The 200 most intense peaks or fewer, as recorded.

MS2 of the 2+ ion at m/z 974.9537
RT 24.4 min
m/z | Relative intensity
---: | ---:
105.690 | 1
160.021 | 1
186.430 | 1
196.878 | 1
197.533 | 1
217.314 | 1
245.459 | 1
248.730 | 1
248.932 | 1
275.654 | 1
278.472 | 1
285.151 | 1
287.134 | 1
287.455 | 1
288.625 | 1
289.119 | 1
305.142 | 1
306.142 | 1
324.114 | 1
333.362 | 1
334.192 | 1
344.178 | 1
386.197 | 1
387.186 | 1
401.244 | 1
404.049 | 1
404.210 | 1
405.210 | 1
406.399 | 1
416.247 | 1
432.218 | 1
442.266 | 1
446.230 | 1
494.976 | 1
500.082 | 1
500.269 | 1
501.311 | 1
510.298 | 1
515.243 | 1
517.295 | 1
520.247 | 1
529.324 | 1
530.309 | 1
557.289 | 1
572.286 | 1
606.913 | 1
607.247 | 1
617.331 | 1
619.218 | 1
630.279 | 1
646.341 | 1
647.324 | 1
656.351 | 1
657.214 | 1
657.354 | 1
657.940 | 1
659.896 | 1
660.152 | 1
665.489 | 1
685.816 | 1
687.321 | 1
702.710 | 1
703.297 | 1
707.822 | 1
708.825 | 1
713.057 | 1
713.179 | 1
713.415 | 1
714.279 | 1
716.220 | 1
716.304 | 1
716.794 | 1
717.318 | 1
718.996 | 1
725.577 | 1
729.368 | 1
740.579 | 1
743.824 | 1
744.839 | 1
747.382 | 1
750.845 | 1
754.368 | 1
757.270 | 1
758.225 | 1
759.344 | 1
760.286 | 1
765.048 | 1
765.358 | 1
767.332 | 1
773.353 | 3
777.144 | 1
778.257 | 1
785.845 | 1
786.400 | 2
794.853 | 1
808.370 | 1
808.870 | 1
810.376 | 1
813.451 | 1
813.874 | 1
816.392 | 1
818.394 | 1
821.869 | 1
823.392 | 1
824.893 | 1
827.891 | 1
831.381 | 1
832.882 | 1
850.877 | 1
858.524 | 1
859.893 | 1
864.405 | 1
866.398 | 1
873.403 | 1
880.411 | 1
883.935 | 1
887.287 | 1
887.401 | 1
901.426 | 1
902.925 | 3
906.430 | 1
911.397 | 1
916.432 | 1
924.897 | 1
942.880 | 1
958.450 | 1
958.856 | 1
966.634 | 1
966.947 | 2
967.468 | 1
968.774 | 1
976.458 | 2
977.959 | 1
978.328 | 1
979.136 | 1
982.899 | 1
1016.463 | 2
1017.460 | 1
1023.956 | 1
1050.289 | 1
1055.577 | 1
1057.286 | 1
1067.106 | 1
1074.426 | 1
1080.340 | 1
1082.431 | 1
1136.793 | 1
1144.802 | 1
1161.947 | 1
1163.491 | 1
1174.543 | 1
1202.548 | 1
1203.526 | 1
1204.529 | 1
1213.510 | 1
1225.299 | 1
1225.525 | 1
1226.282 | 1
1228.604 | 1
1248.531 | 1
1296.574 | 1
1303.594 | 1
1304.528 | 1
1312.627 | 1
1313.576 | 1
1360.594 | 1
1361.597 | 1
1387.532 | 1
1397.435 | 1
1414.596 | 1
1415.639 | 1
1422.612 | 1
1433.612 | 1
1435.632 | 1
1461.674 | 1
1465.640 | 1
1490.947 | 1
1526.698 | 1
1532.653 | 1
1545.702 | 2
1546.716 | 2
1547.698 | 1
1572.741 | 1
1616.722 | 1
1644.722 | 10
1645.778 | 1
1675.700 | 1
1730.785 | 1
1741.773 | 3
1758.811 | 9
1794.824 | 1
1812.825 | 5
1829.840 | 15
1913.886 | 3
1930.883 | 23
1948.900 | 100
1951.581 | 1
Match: FGKPVQEDDGETEIVNAT
Reliability: highly likely
Monoisotopic mass: 1947.9062 Da; Mass error: -6.8 ppm; Matched intensity: 61%; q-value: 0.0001; Neutral mass: 1947.893 Da; Termini: one end was not made by the enzyme; Order taken from the database: F1-K3, P4-E7, G10-E11
Annotated peaks:
305.142 → y(3)
404.210 → y(4)
517.295 → y(5)
646.341 → y(6)
747.382 → y(7)
1163.491 → y(11)
1616.722 → y(15)
786.400 → b(7)
901.426 → b(8)
1016.463 → b(9)
1303.594 → b(12)
1545.702 → b(14)
773.353 → b(14)++
1758.811 → b(16)
1829.840 → b(17)
287.134 → y(3)-H2O
386.197 → y(4)-H2O
387.186 → y(4)-NH3
500.269 → y(5)-NH3
729.368 → y(7)-H2O
916.432 → y(9)-NH3
864.405 → y(16)-NH3++
1414.596 → b(13)-H2O
813.874 → b(15)-H2O++
1741.773 → b(16)-NH3
1812.825 → b(17)-NH3
906.430 → b(17)-H2O++
1948.900 → p
285.151 → internal VNA
344.178 → internal TEI
306.142 → y(3) M+1
405.210 → y(4) M+1
1017.460 → b(9) M+1
1546.716 → b(14) M+1

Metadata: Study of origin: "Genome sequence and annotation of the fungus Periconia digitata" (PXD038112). The biological source of the sample is Periconia digitata. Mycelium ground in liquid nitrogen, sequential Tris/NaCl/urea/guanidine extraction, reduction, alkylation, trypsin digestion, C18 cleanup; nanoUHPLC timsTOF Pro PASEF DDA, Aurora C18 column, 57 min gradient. Cleaved with trypsin. Analysis was carried out on timsTOF Pro.